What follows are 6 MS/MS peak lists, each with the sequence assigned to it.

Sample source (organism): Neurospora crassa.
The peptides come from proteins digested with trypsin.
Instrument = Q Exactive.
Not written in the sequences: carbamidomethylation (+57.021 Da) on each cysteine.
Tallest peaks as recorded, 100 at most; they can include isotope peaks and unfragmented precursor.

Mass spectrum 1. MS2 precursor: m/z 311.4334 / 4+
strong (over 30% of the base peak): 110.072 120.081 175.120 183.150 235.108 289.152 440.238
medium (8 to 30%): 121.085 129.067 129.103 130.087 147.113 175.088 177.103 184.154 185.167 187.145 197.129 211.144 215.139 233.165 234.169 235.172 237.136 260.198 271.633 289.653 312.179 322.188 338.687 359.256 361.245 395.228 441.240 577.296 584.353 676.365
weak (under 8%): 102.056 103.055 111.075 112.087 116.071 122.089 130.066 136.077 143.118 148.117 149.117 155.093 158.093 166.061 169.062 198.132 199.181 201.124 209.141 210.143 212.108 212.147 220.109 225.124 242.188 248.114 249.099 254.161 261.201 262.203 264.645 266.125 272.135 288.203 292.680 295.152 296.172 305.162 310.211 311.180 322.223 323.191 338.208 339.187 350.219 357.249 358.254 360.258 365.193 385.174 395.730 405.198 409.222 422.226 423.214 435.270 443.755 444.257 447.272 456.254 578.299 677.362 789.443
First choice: EILPLVHQHR at M+1
Estimated probability: 99%
Chemical formula: C56H92N18O14
Cleavages seen: 6 of 9
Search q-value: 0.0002
Protein's organism: Neurospora crassa
Explained peaks: 102.06: a1+, 110.07: Imm-H, 111.08: Imm-H isotope, 112.09: Imm-R-NH3, 158.09: y1-NH3+, 175.12: y1+, 212.11: y3-NH3++, 215.14: a2+, 225.12: b2-H2O+, 289.15: y4++, 289.65: y4++ isotope, 295.15: y2-NH3+, 296.17: y7+++, 310.21: int PLV, 338.21: b3-H2O+, 338.69: y5++, 339.19: y5++ isotope, 350.22: int LVH, 365.19: int VHQ, 395.23: y6++, 395.73: y6++ isotope, 422.23: y3-H2O+, 423.21: y3-NH3+, 440.24: y3+, 441.24: y3+ isotope, 443.76: y7++, 444.26: y7++ isotope, 447.27: int PLVH, 577.30: y4+, 578.30: y4+ isotope, 676.37: y5+, 677.36: y5+ isotope, 789.44: y6+

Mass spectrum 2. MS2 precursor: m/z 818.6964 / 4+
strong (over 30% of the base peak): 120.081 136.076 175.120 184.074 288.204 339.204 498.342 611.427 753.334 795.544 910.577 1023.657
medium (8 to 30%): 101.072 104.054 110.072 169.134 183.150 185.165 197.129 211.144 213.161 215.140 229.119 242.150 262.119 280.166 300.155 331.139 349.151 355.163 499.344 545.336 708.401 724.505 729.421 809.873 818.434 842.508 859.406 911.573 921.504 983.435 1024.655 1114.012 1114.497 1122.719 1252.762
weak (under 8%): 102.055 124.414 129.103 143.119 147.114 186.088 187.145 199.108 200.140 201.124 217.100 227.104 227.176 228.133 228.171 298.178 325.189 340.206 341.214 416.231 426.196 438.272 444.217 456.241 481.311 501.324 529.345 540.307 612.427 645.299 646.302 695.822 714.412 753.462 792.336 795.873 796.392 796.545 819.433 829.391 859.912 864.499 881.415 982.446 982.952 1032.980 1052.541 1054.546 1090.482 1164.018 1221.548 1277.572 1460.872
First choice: FNSIADYHAAYASGQLTPLQVIDALLPLIR at M+1
Estimated probability: 85%
Chemical formula: C151H236N38O43
Cleavages seen: 12 of 29
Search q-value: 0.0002
Protein's organism: Neurospora crassa
Explained peaks: 101.07: Imm-Q, 110.07: Imm-H, 120.08: Imm-F, 136.08: Imm-Y, 175.12: y1+, 262.12: b2+, 288.20: y2+, 300.16: int IAD, 331.14: b3-H2O+, 339.20: int PLQ, 340.21: int PLQ isotope, 349.15: b3+, 438.27: int PLQV, 444.22: b4-H2O+, 481.31: y4-NH3+, 498.34: y4+, 499.34: y4+ isotope, 611.43: y5+, 612.43: y5+ isotope, 724.51: y6+, 795.54: y7+, 796.55: y7+ isotope, 910.58: y8+, 911.57: y8+ isotope, 1023.66: y9+, 1024.66: y9+ isotope, 1090.48: b10+, 1122.72: y10+

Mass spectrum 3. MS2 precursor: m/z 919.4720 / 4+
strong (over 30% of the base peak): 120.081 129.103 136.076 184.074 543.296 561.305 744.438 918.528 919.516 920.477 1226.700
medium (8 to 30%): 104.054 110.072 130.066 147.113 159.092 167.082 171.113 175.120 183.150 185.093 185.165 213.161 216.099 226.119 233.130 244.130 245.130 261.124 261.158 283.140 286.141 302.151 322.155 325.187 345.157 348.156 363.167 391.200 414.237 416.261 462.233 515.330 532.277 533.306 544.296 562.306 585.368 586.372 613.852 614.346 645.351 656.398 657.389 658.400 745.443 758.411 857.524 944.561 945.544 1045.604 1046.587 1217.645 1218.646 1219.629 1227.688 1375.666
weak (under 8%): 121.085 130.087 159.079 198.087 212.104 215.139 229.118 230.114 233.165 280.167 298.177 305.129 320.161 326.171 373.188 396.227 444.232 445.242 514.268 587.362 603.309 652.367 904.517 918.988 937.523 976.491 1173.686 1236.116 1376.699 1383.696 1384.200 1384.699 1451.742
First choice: LGDKFPYSPSLFLEQFHSEYDKTSLSAAVALGR at M+1
Estimated probability: 98%
Chemical formula: C169H253N41O51
Cleavages seen: 16 of 32
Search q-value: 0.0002
Protein's organism: Neurospora crassa
Explained peaks: 110.07: Imm-H, 120.08: Imm-F, 121.09: Imm-F isotope, 136.08: Imm-Y, 171.11: b2+, 175.12: y1+, 212.10: int SAA-H2O, 230.11: int SAA, 280.17: int PSL-H2O, 286.14: b3+, 298.18: int PSL, 348.16: int PYS, 391.20: int DKF, 396.23: b4-H2O+, 414.24: b4+, 416.26: y4+, 515.33: y5+, 533.31: a5+, 543.30: b5-H2O+, 544.30: b5-H2O+ isotope, 561.31: b5+, 562.31: b5+ isotope, 586.37: y6+, 587.36: y12++, 603.31: b11++, 744.44: y8+, 745.44: y8+ isotope, 857.52: y9+, 944.56: y10+, 976.49: y18++, 1045.60: y11+, 1173.69: y12+, 1383.70: y25++, 1384.20: y25++ isotope, 1384.70: y25++ 2nd isotope

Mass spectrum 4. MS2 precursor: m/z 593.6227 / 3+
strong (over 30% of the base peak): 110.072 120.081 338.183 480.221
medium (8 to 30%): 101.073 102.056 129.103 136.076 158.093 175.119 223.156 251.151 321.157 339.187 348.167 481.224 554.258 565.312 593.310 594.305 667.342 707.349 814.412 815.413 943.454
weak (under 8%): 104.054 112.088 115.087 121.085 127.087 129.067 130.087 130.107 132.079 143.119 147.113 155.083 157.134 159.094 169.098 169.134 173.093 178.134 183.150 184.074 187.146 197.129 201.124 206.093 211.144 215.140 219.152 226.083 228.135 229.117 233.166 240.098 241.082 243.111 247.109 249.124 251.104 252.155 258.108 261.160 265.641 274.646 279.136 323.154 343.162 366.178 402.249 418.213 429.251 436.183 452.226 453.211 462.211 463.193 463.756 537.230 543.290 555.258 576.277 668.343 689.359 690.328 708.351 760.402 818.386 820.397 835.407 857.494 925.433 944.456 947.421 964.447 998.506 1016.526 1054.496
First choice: HLDNLNQEFLTDYR at M+1
Estimated probability: 99%
Chemical formula: C78H116N22O26
Cleavages seen: 11 of 13
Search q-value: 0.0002
Protein's organism: Neurospora crassa
Explained peaks: 102.06: Imm-E, 110.07: Imm-H, 112.09: Imm-R-NH3, 120.08: Imm-F, 121.09: Imm-F isotope, 136.08: Imm-Y, 158.09: y1-NH3+, 175.12: y1+, 187.15: int LT-CO, 197.13: int LT-H2O, 201.12: int LD-CO, 215.14: int LT, 223.16: a2+, 228.14: int NL, 229.12: int LD, 233.17: int FL-CO, 240.10: int QE-H2O, 243.11: int NQ, 251.15: b2+, 252.16: b2+ isotope, 258.11: int QE, 261.16: int FL, 321.16: y2-NH3+, 338.18: y2+, 339.19: y2+ isotope, 343.16: int LDN, 348.17: b3-H2O+, 366.18: b3+, 436.18: y3-NH3+, 452.23: a4+, 453.21: y3+, 462.21: b4-H2O+, 463.19: b4-NH3+, 480.22: b4+, 481.22: b4+ isotope, 537.23: y4-NH3+, 554.26: y4+, 555.26: y4+ isotope, 576.28: b5-NH3+, 667.34: y5+, 668.34: y5+ isotope, 690.33: b6-NH3+, 707.35: b6+, 708.35: b6+ isotope, 814.41: y6+, 815.41: y6+ isotope, 818.39: b7-NH3+, 835.41: b7+, 943.45: y7+, 944.46: y7+ isotope, 947.42: b8-NH3+, 964.45: b8+, 1054.50: y8-NH3+

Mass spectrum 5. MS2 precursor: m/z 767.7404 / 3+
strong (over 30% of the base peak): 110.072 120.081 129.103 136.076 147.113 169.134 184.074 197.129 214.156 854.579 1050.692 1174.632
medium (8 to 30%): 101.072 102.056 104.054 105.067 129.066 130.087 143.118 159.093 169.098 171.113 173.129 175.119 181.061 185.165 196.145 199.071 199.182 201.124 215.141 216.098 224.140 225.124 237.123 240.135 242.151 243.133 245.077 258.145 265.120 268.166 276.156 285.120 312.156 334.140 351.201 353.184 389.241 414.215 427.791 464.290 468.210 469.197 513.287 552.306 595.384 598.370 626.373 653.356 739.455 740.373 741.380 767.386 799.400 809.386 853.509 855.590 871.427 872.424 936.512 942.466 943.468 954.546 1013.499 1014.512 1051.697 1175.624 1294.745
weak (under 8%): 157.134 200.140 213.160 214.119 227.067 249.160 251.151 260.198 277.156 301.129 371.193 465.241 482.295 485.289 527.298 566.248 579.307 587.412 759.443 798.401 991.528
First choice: VLYHLLNTYGLAAMSTYLEK at M+1
Estimated probability: 99%
Chemical formula: C107H166N24O30S
Cleavages seen: 16 of 19
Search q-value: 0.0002
Protein's organism: Neurospora crassa
Explained peaks: 102.06: Imm-E, 104.05: Imm-M, 110.07: Imm-H, 129.10: y1-H2O+, 130.09: y1-NH3+, 136.08: Imm-Y, 147.11: y1+, 185.17: a2+, 213.16: b2+, 242.15: int GLA, 258.15: y2-H2O+, 276.16: y2+, 389.24: y3+, 414.22: int LYH, 485.29: a4+, 513.29: b4+, 527.30: int LYHL, 552.31: y4+, 579.31: b10-NH3++, 598.37: a5+, 626.37: b5+, 653.36: y5+, 739.46: b6+, 740.37: y6+, 741.38: y6+ isotope, 853.51: b7+, 871.43: y7+, 872.42: y7+ isotope, 942.47: y8+, 943.47: y8+ isotope, 954.55: b8+, 1013.50: y9+, 1174.63: b10+

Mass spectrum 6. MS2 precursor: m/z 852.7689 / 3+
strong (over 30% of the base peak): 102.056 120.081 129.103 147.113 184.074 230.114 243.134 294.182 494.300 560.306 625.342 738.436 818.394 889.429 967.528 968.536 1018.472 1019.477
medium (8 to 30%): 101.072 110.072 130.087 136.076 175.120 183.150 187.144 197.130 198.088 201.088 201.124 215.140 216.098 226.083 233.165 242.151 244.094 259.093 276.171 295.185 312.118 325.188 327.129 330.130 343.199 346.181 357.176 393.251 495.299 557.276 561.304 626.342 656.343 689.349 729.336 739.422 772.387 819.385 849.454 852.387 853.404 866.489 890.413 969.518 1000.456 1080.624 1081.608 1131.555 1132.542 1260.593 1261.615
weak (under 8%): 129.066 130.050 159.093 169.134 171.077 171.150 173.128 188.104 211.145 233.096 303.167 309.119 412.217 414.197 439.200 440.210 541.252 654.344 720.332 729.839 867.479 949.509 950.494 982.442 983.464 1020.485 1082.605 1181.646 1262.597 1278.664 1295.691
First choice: KSSTGVEEAELENTLTQIMTVFK at M+1
Estimated probability: 98%
Chemical formula: C110H183N27O40S
Cleavages seen: 18 of 22
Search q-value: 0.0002
Protein's organism: Neurospora crassa
Explained peaks: 101.07: Imm-Q, 102.06: Imm-E, 120.08: Imm-F, 129.10: y1-H2O+, 130.09: y1-NH3+, 147.11: y1+, 173.13: int TV-CO, 187.14: int TL-CO, 188.10: int NT-CO, 197.13: y3++, 198.09: int NT-H2O, 201.09: int EA, 201.12: int TV, 215.14: int TL, 216.10: int NT, 226.08: int EN-H2O, 230.11: int TQ, 233.10: int MT, 242.15: int QI, 243.13: int EL, 244.09: int EN, 259.09: int EE, 276.17: y2-H2O+, 294.18: y2+, 295.19: y2+ isotope, 303.17: b3+, 312.12: int EEA-H2O, 325.19: int LTQ-H2O, 330.13: int EEA, 343.20: int LTQ, 346.18: int IMT, 357.18: int LEN, 393.25: y3+, 494.30: y4+, 495.30: y4+ isotope, 557.28: b11-H2O++, 560.31: b6+, 561.30: b6+ isotope, 625.34: y5+, 626.34: y5+ isotope, 689.35: b7+, 729.34: b14-H2O++, 729.84: b14-H2O++ isotope, 738.44: y6+, 818.39: b8+, 849.45: y7-NH3+, 866.49: y7+, 889.43: b9+, 949.51: y8-H2O+, 950.49: y8-NH3+, 967.53: y8+, 968.54: y8+ isotope, 1000.46: b10-H2O+, 1018.47: b10+, 1019.48: b10+ isotope, 1020.49: b10+ 2nd isotope, 1080.62: y9+, 1131.56: b11+, 1181.65: y10+, 1260.59: b12+, 1278.66: y11-NH3+, 1295.69: y11+